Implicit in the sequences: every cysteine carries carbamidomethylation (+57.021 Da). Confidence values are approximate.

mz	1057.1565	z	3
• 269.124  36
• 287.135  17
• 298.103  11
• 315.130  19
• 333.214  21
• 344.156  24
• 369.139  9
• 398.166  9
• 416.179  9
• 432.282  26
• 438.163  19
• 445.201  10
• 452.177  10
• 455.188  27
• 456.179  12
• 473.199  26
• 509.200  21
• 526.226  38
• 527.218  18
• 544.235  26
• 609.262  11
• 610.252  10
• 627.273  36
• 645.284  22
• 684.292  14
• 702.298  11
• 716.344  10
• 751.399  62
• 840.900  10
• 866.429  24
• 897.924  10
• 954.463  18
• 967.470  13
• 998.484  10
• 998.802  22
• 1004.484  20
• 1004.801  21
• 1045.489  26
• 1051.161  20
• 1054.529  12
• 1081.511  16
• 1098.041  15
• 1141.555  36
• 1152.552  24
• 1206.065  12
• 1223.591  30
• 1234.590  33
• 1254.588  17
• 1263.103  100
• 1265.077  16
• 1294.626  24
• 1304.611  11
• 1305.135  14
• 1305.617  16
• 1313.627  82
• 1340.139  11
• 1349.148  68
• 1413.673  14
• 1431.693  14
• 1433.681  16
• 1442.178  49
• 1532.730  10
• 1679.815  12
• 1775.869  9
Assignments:
  333.214 y3+ +VSK
  432.282 y4+ +V
  751.399 y7+ +GFD
  866.429 y8+ +N(deam)
  967.470 y9+ +T
  1081.511 y10+ +N
  1152.552 y11+ +A
  1223.591 y12+ +A
  1294.626 y13+ +A
  1431.693 y14+ +H
  716.344 y14++
  1532.730 y15+ +T
  1679.815 y16+ +F
  897.924 y17++ +D
  954.463 y18++ +L
  1054.529 y20++ +TV
  1098.041 y21++ +S
  1141.555 y22++ +S
  1206.065 y23++ +E
  1234.590 y24++ +G
  1263.103 y25++ +G
  1313.627 y26++ +T
  1349.148 y27++ +A
  1413.673 y28++ +E
  1442.178 y29++ +G
  287.135 b3+ +GTQ
  344.156 b4+ +G
  473.199 b5+ +E
  544.235 b6+ +A
  645.284 b7+ +T
  702.298 b8+ +G
  1254.588 y25-NH3++
  1304.611 y26-H2O++
  1340.139 y27-H2O++
  1433.681 y29-NH3++
  269.124 b3-H2O+
  455.188 b5-H2O+
  456.179 b5-NH3+
  526.226 b6-H2O+
  527.218 b6-NH3+
  627.273 b7-H2O+
  684.292 b8-H2O+
  445.201 a5+
  1051.161 p-H2O+++
  315.130 QGE internal
  416.179 TQGE internal
Possible sequences:
- GTQGEATGGESSTVLDFTHAAANTN(deam)GFDVVSK, probability 99%
Chemical formula: C133H205N37O53; Precursor error: -0.2 ppm; Intensity explained: 81%; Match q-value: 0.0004; From protein: Right handed beta helix domain-containing protein (MXAN_7112, Q1CWJ8); Residues: 150-181; Protein's organism: Myxococcus xanthus; Precursor neutral mass: 3168.448 Da

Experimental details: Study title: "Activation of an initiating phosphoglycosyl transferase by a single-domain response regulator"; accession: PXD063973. The sample comes from Myxococcus xanthus DK 1622. The sample was digested using trypsin. Which instrument and fragmentation? Orbitrap Exploris 480 and HCD.